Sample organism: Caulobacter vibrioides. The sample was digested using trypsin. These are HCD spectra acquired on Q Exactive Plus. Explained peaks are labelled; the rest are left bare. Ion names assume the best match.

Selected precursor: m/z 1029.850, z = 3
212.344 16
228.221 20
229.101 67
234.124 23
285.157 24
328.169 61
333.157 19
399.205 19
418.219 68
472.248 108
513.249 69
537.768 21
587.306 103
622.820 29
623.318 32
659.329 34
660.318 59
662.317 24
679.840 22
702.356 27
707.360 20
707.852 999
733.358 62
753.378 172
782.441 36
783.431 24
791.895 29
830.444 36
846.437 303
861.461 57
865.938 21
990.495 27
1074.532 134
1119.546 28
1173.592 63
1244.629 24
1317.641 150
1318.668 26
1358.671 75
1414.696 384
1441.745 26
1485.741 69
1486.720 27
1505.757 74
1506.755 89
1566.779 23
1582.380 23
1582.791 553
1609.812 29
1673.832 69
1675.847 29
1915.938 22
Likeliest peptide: unknown
Precursor neutral mass: 3086.528 Da